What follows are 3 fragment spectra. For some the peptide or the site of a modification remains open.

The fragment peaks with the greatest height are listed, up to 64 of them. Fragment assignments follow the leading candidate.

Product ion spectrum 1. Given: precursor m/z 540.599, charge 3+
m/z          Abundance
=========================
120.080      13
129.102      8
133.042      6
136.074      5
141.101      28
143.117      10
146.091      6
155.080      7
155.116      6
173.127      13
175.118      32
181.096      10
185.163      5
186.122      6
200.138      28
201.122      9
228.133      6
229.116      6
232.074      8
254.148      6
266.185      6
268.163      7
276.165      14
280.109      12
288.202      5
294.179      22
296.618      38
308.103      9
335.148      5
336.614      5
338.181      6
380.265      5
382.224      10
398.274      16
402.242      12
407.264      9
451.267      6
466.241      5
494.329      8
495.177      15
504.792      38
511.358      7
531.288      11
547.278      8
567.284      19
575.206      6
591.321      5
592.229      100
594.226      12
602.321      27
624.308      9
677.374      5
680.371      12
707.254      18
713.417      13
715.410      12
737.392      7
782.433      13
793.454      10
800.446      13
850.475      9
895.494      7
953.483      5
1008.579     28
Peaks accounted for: y1 175.12, y2 335.15, y3 495.18, y4 592.23, y4++ 296.62, y5 707.25, b1 186.12, b3 398.27, b4 511.36, b6 713.42, b7 800.45, y4-NH3 575.21, b2-NH3 268.16, b3-H2O 380.27, b4-NH3 494.33, b7-H2O 782.43, imm(C(cam)) 133.04
ID: (+57.02)-KVLISDSLDPC(+57.02)C(+57.02)R (confidence 0.80); or K(+57.02)VLISDSLDPC(+57.02)C(+57.02)R (confidence 0.10)
Positional isomers that this scan does not fully resolve.

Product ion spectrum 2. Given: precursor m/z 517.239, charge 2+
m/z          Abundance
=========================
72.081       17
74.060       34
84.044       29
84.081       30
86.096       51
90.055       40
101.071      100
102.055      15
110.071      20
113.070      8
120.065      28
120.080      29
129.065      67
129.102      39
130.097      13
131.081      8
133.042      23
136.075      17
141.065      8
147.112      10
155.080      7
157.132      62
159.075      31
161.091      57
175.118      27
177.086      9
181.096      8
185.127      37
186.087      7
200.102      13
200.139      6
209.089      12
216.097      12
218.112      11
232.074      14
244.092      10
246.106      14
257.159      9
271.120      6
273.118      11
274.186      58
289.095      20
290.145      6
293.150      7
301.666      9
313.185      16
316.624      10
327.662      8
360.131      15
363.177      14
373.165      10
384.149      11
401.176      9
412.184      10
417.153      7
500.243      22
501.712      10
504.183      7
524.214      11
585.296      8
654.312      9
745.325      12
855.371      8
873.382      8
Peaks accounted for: y1 90.06, y2 161.09, y3 218.11, b2 185.13, b3 313.19, b6 585.30, b7 745.33, b9 873.38, y3-H2O 200.10, b9-H2O 855.37, a2 157.13, internal QSG 273.12, internal C(+57.02)AG 289.10, internal QC(+57.02)A 360.13, internal QSGQ 401.18, internal GQC(+57.02)A 417.15, imm(Q-NH3) 84.04, imm(L/I) 86.10, imm(Q) 101.07, imm(C(cam)) 133.04
ID: ALQSGQC(+57.02)AGAA (confidence 0.99)

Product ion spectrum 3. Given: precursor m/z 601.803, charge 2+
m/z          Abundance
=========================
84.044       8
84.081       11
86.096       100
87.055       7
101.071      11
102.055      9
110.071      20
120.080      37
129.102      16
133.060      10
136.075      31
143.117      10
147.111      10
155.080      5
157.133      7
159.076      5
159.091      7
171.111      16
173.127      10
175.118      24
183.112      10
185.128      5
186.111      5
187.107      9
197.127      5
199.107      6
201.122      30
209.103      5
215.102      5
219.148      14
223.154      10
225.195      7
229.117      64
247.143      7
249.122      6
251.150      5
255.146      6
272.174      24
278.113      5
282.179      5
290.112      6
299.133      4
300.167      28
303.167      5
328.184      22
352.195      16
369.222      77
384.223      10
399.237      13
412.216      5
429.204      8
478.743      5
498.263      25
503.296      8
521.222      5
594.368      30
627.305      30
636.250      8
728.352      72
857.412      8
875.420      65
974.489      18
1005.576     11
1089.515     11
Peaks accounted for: y1 175.12, y3 369.22, y4 498.26, y5 627.31, y6 728.35, y7 875.42, y8 974.49, y9 1089.52, b2 229.12, b3 328.18, y2-NH3 255.15, y3-NH3 352.20, y7-H2O 857.41, y7-H2O++ 429.20, y8-H2O++ 478.74, a2 201.12, internal DV-CO 187.11, internal DV 215.10, internal VF-CO 219.15, internal VF 247.14, internal FT 249.12, imm(E-H2O) 84.04, imm(L/I) 86.10, imm(E) 102.06, imm(F) 120.08
ID: LDVFTEEPPR (confidence 0.99)

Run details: This sample is of Homo sapiens origin. Proteolysis: trypsin. The measurements used Q Exactive as the mass spectrometer and HCD for fragmentation.